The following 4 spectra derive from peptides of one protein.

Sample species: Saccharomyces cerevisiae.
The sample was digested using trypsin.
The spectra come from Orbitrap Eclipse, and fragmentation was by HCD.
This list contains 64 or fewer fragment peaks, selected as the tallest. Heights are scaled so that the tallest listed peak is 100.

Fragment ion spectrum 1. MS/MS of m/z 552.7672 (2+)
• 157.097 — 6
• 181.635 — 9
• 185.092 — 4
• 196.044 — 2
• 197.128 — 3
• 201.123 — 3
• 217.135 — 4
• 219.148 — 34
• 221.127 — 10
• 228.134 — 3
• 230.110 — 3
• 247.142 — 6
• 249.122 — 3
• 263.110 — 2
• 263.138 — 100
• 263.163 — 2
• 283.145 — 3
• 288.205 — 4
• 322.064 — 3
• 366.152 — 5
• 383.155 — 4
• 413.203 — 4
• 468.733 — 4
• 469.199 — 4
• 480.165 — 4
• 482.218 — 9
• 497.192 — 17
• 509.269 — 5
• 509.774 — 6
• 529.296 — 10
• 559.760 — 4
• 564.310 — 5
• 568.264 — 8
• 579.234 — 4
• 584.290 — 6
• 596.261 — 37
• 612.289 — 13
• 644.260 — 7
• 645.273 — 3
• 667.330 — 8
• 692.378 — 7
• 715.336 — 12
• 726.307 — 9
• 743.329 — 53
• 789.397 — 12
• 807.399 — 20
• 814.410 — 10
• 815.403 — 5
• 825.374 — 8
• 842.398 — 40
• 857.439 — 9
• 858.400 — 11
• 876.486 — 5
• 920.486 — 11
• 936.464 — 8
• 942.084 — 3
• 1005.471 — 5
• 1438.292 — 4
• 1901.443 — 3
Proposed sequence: VFNGGHMVPF (very high)
Fragment annotation:
* 263.138 = y2
* 743.329 = b7
* 842.398 = b8
* 219.148 = a2
* 612.289 = b6
* 715.336 = a7
* 858.400 = y8
* 726.307 = b7-17
* 825.374 = b8-17
* 584.290 = a6
* 247.142 = b2
* 366.152 = internal NGGH
* 1005.471 = y9
* 197.128 = internal VP

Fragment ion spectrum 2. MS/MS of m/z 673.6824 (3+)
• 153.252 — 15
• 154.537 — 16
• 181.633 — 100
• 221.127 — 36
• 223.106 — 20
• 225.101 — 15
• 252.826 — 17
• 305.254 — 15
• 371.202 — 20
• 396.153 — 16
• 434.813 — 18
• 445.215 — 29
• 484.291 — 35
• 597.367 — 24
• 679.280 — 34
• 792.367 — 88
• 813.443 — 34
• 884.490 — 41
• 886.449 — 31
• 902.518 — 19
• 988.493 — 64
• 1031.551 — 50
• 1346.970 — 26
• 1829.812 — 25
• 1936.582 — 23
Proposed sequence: SYAGHYIPVFASEILSHK (very high)
Fragment annotation:
* 792.367 = b7
* 988.493 = b9
* 1031.551 = y9
* 884.490 = y8
* 484.291 = y4
* 813.443 = y7
* 679.280 = b6
* 445.215 = b8(2+)
* 597.367 = y5
* 371.202 = y3
* 223.106 = a2

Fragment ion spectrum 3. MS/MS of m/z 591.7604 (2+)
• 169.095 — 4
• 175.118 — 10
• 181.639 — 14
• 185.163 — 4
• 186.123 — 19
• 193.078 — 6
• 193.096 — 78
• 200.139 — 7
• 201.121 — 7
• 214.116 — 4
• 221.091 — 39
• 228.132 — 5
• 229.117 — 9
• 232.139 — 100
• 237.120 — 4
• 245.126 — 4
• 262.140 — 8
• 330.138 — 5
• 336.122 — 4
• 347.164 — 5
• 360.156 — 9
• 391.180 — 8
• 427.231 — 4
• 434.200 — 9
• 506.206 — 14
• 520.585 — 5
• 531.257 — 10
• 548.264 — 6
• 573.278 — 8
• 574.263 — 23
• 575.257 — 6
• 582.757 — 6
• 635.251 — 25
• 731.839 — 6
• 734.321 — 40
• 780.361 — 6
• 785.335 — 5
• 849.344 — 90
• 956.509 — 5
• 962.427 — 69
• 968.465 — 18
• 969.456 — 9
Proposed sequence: GYLDVEDEDK (very high)
Fragment annotation:
* 849.344 = y7
* 193.096 = a2
* 962.427 = y8
* 734.321 = y6
* 221.091 = b2
* 635.251 = y5
* 506.206 = y4
* 229.117 = internal LD
* 262.140 = y2
* 391.180 = y3
* 201.121 = internal LD-28
* 582.757 = parent-18(2+)
* 548.264 = b5

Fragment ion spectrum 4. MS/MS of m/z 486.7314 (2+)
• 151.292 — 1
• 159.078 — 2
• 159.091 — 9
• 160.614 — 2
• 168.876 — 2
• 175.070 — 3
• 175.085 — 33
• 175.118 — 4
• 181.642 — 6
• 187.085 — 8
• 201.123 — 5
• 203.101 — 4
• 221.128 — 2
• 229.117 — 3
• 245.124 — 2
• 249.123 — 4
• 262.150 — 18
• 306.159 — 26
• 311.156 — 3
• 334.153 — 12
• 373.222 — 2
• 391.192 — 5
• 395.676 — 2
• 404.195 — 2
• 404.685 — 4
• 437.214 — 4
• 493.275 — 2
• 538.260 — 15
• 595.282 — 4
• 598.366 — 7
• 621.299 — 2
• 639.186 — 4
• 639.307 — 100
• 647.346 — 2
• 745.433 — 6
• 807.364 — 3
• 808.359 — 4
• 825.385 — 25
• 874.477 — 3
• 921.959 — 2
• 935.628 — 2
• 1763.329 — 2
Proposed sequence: FWTFESR (very high)
Fragment annotation:
* 639.307 = y5
* 306.159 = a2
* 825.385 = y6
* 262.150 = y2
* 538.260 = y4
* 334.153 = b2
* 159.091 = immonium W
* 391.192 = y3
* 404.685 = y6-17(2+)
* 175.118 = y1
* 249.123 = internal TF
* 808.359 = y6-17
* 311.156 = y5-18(2+)
* 221.128 = internal TF-28
* 245.124 = y2-17
* 621.299 = y5-18
* 404.195 = y6-18(2+)

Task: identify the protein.
Carboxypeptidase Y (PRC1, P00729).

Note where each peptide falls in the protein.
GYLDVEDEDK (130-139), FWTFESR (143-149), SYAGHYIPVFASEILSHK (257-274), VFNGGHMVPF (503-512).

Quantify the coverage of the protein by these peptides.
Coverage: 45 of 532 residues, 8%.